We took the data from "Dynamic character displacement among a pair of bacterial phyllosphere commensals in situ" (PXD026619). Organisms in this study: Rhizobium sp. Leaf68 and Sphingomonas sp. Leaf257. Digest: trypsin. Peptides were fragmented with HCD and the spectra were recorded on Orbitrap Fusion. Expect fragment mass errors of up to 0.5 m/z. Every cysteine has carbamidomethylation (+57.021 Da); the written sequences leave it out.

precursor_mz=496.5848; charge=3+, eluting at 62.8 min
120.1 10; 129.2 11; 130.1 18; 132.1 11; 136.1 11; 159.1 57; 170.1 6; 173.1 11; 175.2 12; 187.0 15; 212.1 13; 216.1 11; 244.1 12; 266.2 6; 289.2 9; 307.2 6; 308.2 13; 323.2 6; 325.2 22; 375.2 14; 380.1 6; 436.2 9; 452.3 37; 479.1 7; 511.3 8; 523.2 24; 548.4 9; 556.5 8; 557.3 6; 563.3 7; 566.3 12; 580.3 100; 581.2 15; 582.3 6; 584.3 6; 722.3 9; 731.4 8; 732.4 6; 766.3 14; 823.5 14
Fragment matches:
m/z 175.2: y1
m/z 289.2: y2
m/z 452.3: y3
m/z 523.2: y4
m/z 580.3: y5
m/z 766.3: y6
m/z 823.5: y7
m/z 212.1: b2
m/z 325.2: b3
m/z 566.3: b6
m/z 722.3: b8
m/z 563.3: y5-NH3
m/z 307.2: b3-H2O
m/z 308.2: b3-NH3
m/z 548.4: b6-H2O
m/z 136.1: immonium Y
m/z 159.1: immonium W
m/z 581.2: y5 isotope
Best match: NPLPGSVGWGAYNR (prob. 99%)
Chemical formula: C67H98N20O19
Monoisotopic mass: 1486.7317 Da
Precursor mass error: +0.6 ppm
Share of listed intensity explained: 66%
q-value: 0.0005
Precursor neutral mass: 1486.733 Da
Residues whose order the peaks leave open: N1-P2, P4-S6